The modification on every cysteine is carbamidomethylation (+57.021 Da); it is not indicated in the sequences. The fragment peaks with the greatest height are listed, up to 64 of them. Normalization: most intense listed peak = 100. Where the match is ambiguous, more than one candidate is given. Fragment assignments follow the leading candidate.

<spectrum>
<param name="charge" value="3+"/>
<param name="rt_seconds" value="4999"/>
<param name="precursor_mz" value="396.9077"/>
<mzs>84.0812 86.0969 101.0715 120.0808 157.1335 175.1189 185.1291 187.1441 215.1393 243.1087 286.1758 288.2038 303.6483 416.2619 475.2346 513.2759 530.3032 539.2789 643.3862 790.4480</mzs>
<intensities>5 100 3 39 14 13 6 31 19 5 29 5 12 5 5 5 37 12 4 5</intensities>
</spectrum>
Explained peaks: 175.1189 y(1) +R | 288.2038 y(2) +L | 416.2619 y(3) +Q | 530.3032 y(4) +N | 643.3862 y(5) +I | 790.4480 y(6) +F | 215.1393 b(2) +TI | 286.1758 b(3) +A | 513.2759 y(4)-NH3 | 187.1441 a(2) | 157.1335 int IA-CO | 185.1291 int IA | 243.1087 int NQ | 86.0969 Imm-L/I | 101.0715 Imm-Q | 120.0808 Imm-F
Likeliest peptide: TIAIFINQLR
Estimated confidence: high
Next best: none close
Modified residues: none
Monoisotopic mass: 1187.7026 Da
Protein: Protein RecA (recA, P27624)
Position in protein: 200-209
Species: Streptococcus mutans
Precursor neutral mass: 1187.701 Da
Order taken from the database: T1-I2

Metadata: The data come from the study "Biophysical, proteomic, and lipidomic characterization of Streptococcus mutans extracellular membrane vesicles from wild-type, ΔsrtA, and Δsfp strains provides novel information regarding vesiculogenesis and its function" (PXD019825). Sample organism: Streptococcus mutans serotype C. Sample details: material: cytoplasmic membrane; medium: Terleckyj defined medium; genotype: srtA deletion. Protein cleavage by trypsin. The experiment used Q Exactive HF as its mass spectrometer.